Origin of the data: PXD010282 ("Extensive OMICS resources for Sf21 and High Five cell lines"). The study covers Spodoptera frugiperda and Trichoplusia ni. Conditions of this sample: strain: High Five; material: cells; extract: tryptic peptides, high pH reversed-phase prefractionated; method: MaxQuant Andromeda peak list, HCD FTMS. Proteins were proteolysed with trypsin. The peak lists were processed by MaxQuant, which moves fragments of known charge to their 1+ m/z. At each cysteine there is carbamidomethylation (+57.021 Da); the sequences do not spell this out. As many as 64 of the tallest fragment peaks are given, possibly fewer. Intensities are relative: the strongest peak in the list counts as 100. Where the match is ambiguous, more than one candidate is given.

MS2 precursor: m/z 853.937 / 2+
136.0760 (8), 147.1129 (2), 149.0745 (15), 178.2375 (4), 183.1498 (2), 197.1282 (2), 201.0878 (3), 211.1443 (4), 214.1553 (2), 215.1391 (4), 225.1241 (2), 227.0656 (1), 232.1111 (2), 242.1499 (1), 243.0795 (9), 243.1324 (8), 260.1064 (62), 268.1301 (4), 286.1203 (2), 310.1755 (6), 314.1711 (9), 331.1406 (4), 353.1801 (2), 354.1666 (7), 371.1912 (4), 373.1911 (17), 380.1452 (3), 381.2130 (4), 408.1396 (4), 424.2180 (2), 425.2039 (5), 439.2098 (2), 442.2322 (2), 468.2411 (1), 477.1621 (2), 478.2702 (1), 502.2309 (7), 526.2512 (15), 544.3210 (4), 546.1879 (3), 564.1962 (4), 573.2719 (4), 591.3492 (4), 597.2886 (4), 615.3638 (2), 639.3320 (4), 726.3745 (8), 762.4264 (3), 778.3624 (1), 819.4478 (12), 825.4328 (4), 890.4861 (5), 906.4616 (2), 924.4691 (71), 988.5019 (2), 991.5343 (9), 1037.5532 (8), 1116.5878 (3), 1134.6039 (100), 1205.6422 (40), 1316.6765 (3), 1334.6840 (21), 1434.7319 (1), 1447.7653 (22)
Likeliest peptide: MQLEAPLPTSISEYK [firm, 99%]
Elemental formula: C76H123N17O25S; Explained intensity: 80%; From protein: DNA repair protein complementing XP-C cells homolog (LOC113508369, A0A7E5X1V4); Taxon: Trichoplusia ni; Measured neutral mass: 1705.859 Da; Stretches of unproven order: M1-Q2, P8-T9, S12-E13
Explained peaks: 1134.6039 = y(10), 924.4691 = y(8), 260.1064 = b(2), 1205.6422 = y(11), 1447.7653 = y(13), 1334.6840 = y(12), 373.1911 = b(3), 526.2512 = y(4), 314.1711 = internal LEA, 243.0795 = b(2)-NH3, 136.0760 = Y immonium, 243.1324 = internal LE, 726.3745 = y(6), 1037.5532 = y(9), 502.2309 = b(4), 310.1755 = y(2), 639.3320 = y(5), 211.1443 = internal PL, 371.1912 = internal QLE, 215.1391 = internal LE-CO, 573.2719 = b(5), 201.0878 = internal EA, 380.1452 = internal SEY, 1116.5878 = y(10)-H2O, 1316.6765 = y(12)-H2O, 232.1111 = a(2), 442.2322 = internal QLEA, 225.1241 = internal LE-H2O, 906.4616 = y(8)-H2O, 353.1801 = internal QLE-H2O, 183.1498 = internal PL-CO, 147.1129 = y(1), 214.1553 = internal QL-CO, 242.1499 = internal QL